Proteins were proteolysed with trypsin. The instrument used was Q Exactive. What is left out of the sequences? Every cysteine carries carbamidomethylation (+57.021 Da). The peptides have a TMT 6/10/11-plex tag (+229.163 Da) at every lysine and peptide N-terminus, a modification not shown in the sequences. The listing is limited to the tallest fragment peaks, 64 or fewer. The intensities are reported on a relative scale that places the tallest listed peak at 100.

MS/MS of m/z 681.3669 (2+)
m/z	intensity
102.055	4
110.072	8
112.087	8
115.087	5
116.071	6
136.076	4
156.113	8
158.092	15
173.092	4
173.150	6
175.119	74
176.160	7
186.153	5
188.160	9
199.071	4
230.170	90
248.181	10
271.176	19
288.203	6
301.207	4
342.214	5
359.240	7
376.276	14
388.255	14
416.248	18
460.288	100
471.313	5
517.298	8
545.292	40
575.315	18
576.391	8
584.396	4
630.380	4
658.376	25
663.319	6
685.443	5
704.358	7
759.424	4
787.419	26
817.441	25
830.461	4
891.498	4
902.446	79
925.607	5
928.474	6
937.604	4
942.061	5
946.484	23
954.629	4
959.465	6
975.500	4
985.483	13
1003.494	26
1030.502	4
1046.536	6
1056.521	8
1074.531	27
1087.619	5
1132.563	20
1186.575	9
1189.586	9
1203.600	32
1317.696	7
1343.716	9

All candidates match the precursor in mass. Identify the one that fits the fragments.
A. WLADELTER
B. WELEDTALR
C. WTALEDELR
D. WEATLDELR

Best fit: B
The number of matched b and y ions is 3 for A, 15 for B, 7 for C and 8 for D.

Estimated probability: 0.99
What each peak is:
y(4) 460.288
cleaved tag 230.170
b(5) 902.446
y(1) 175.119
b(2) 545.292
b(7) 1074.531
b(6) 1003.494
b(4) 787.419
b(3) 658.376
y(7) 817.441
y(8) 946.484
y(2)-NH3 271.176
b(1) 416.248
y(5) 575.315
y(1)-NH3 158.092
a(1) 388.255
b(6)-H2O 985.483
b(7)-H2O 1056.521
a(2) 517.298
immonium R-NH3 112.087
y(6) 704.358
y(3) 359.240
a(7) 1046.536
y(8)-H2O 928.474
y(2) 288.203
y(3)-NH3 342.214
a(4) 759.424
immonium E 102.055
a(6) 975.500
int. TA 173.092
a(3) 630.380